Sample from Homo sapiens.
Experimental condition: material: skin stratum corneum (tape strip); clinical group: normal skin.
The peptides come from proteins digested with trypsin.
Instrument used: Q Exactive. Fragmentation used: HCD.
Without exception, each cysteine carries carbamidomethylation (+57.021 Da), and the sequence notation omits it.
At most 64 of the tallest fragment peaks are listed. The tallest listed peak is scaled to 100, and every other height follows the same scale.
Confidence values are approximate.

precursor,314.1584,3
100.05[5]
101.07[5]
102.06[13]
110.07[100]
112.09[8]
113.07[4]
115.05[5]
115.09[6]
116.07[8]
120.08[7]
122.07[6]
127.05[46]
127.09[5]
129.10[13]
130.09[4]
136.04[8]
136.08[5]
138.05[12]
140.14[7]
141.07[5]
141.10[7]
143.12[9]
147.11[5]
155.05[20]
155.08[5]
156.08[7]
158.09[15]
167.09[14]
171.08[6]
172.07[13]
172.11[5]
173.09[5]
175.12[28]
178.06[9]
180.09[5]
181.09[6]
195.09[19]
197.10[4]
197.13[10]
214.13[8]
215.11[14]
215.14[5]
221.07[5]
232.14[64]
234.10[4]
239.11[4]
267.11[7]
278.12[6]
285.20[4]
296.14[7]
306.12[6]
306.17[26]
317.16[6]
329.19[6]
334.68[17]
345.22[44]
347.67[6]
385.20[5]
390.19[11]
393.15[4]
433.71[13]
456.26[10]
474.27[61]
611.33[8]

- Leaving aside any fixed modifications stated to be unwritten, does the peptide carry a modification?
  No modification to report.

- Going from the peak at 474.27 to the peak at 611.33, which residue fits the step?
  For a gap of 137.06, the match is histidine (H), with residue mass 137.06.

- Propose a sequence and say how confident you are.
  GNTGHEIGR
Probability correct: 0.99

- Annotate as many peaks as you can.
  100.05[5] unknown
101.07[5] unknown
102.06[13] Imm-E
110.07[100] Imm-H
112.09[8] Imm-R-NH3
113.07[4] unknown
115.05[5] unknown
115.09[6] unknown
116.07[8] unknown
120.08[7] unknown
122.07[6] unknown
127.05[46] unknown
127.09[5] unknown
129.10[13] unknown
130.09[4] unknown
136.04[8] unknown
136.08[5] unknown
138.05[12] unknown
140.14[7] unknown
141.07[5] unknown
141.10[7] unknown
143.12[9] unknown
147.11[5] unknown
155.05[20] b2-NH3
155.08[5] unknown
156.08[7] unknown
158.09[15] y1-NH3
167.09[14] GH-CO internal
171.08[6] unknown
172.07[13] b2
172.11[5] unknown
173.09[5] unknown
175.12[28] y1
178.06[9] unknown
180.09[5] unknown
181.09[6] unknown
195.09[19] GH internal
197.10[4] unknown
197.13[10] unknown
214.13[8] y2-H2O
215.11[14] y2-NH3
215.14[5] unknown
221.07[5] unknown
232.14[64] y2
234.10[4] unknown
239.11[4] HE-CO internal
267.11[7] HE internal
278.12[6] TGH-H2O internal
285.20[4] unknown
296.14[7] TGH internal
306.12[6] unknown
306.17[26] y5 2+
317.16[6] unknown
329.19[6] unknown
334.68[17] y6 2+
345.22[44] y3
347.67[6] unknown
385.20[5] y7 2+
390.19[11] unknown
393.15[4] unknown
433.71[13] y8-NH3 2+
456.26[10] y4-H2O
474.27[61] y4
611.33[8] y5

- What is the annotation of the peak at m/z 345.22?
  m/z 345.22 = y3; the last 3 residues (IGR), charge 1+.

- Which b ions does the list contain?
  b2.

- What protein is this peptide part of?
  Dermokine (DMKN, Q6E0U4), residues 107 to 115.

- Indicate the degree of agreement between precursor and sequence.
  Theory gives m/z 314.1580; the error is then +1.2 ppm.